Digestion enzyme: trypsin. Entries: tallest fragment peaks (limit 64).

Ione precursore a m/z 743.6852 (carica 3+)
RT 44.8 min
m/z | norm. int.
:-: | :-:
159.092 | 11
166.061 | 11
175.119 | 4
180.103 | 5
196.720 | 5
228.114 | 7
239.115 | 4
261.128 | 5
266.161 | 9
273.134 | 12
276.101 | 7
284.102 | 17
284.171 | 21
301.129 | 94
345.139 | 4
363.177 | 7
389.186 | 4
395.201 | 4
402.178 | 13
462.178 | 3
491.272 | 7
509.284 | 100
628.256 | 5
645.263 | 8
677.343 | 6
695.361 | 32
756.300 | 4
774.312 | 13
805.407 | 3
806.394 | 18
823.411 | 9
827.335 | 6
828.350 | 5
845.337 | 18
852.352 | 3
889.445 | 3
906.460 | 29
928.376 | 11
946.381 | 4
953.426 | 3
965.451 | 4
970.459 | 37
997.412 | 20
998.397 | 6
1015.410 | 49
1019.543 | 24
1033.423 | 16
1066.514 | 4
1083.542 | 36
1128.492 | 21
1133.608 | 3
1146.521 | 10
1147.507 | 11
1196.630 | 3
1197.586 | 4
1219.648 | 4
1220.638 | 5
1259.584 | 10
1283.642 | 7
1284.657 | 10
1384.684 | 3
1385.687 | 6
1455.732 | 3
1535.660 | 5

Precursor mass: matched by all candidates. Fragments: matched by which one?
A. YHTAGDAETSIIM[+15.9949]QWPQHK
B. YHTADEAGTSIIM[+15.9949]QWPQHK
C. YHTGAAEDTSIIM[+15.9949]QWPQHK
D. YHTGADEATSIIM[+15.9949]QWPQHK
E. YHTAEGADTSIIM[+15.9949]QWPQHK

Select D (YHTGADEATSIIM[+15.9949]QWPQHK). Ion matches (b and y): 17 for A, 16 for B, 16 for C, 19 for D and 16 for E.

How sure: high, 99%
Peak labels:
  159.092 imm(W)
  239.115 HT internal
  261.128 IM[+15.9949] internal
  266.161 y2-H2O
  273.134 a2
  276.101 M[+15.9949]Q internal
  284.171 y2
  301.129 b2
  345.139 TGAD internal
  363.177 PQH internal
  389.186 IM[+15.9949]Q internal
  395.201 y3-NH3
  402.178 b3
  462.178 M[+15.9949]QW internal
  491.272 y4-H2O
  509.284 y4
  645.263 b6
  695.361 y5
  756.300 b7-H2O
  774.312 b7
  806.394 y6-NH3
  823.411 y6
  827.335 b8-H2O
  845.337 b8
  906.460 y7-CH4SO
  928.376 b9-H2O
  946.381 b9
  953.426 y7-NH3
  970.459 y7
  1015.410 b10-H2O
  1019.543 y8-CH4SO
  1033.423 b10
  1066.514 y8-NH3
  1083.542 y8
  1128.492 b11-H2O
  1146.521 b11
  1196.630 y9
  1259.584 b12
  1283.642 y10
  1284.657 y10 isotope
  1384.684 y11
  1455.732 y12